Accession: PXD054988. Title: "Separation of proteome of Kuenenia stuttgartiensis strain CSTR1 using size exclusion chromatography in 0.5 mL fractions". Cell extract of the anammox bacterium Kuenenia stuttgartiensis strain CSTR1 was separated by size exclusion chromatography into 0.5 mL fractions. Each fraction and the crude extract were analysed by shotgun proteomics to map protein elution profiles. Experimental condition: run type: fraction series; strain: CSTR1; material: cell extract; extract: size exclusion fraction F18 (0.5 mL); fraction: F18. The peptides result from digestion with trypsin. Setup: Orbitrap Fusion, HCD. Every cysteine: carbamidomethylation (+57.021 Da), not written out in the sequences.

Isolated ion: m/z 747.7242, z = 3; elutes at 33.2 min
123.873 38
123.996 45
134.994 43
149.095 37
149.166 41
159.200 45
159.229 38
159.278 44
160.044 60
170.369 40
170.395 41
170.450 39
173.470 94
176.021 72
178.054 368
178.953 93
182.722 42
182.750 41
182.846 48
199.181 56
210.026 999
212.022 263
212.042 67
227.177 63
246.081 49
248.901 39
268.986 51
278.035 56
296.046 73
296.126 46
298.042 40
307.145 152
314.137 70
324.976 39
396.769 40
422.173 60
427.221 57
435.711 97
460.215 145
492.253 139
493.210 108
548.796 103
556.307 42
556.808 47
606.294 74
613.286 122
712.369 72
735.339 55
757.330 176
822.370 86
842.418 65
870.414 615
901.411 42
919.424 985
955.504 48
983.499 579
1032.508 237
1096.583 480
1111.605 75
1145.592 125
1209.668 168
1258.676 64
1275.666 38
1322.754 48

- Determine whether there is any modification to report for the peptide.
  The answer is no.

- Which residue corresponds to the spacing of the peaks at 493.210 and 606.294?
  A difference of 113.084 is observed; it matches leucine or isoleucine (L/I), residue mass 113.084.

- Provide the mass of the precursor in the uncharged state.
  That works out to 2240.151 Da: (m/z − 1.00728) × 3.

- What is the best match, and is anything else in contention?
  * HFGVGSDGLILILPSEIADCK, 99%

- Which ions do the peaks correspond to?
    199.181 int(LI-CO)
  227.177 int(LI)
  296.126 int(PSE-H2O)
  307.145 y2+
  314.137 int(PSE)
  422.173 y3+
  427.221 int(LPSE)
  435.711 b9++
  460.215 y8++
  492.253 b10++
  493.210 y4+
  548.796 b11++
  606.294 y5+
  613.286 int(PSEIAD)
  735.339 y6+
  757.330 b8+
  822.370 y7+
  842.418 a9+
  870.414 b9+
  901.411 y8-H2O+
  919.424 y8+
  955.504 a10+
  983.499 b10+
  1032.508 y9+
  1096.583 b11+
  1145.592 y10+
  1209.668 b12+
  1258.676 y11+
  1322.754 b13+

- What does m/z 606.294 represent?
  The ion y5+ accounts for m/z 606.294: the last 5 residues (IADCK), charge 1+.

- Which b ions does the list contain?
  b8, b9, b10, b11, b12 and b13.

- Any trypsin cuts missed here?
  The peptide contains none.

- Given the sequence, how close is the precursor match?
  That is an error of -0.1 ppm, since the calculated m/z is 747.7243.